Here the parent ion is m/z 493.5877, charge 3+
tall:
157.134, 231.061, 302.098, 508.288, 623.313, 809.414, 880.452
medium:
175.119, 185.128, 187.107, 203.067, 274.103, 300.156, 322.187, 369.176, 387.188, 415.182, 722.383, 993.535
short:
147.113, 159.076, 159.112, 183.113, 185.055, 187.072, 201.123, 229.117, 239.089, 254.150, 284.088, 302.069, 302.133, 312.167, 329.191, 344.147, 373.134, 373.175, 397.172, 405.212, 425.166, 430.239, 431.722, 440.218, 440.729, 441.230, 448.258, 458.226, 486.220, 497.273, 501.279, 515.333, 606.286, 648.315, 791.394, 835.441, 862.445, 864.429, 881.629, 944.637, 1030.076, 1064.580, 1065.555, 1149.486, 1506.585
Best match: ALDDAIASVDK(cm)FR
Est. probability: 75%
Other contenders: -
Precursor neutral mass: 1477.741 Da
Peak identities:
| m/z | ion |
|---|---|
| 157.134 | a2 |
| 159.076 | AS internal |
| 159.112 | SV-CO internal |
| 175.119 | y1 |
| 185.128 | b2 |
| 187.072 | DA internal |
| 187.107 | SV internal |
| 201.123 | LD-CO internal |
| 203.067 | DD-CO internal |
| 229.117 | LD internal |
| 231.061 | DD internal |
| 300.156 | b3 |
| 302.098 | DDA internal |
| 302.133 | DK(cm) internal |
| 322.187 | y2 |
| 344.147 | LDD internal |
| 387.188 | a4 |
| 397.172 | b4-H2O |
| 405.212 | y6 2+ |
| 415.182 | b4 |
| 431.722 | y7-H2O 2+ |
| 440.729 | y7 2+ |
| 458.226 | a5 |
| 486.220 | b5 |
| 497.273 | y8 2+ |
| 508.288 | y3 |
| 606.286 | y4-NH3 |
| 623.313 | y4 |
| 722.383 | y5 |
| 809.414 | y6 |
| 862.445 | y7-H2O |
| 880.452 | y7 |
| 993.535 | y8 |
| 1064.580 | y9 |

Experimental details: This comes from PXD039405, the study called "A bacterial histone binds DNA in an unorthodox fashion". The sample: organism: Bdellovibrio bacteriovorus; material: cells; extract: whole cell extract; method: Q Exactive, HCD, 120 min gradient. Peptides were generated by digestion with trypsin. Fragmentation was done with HCD.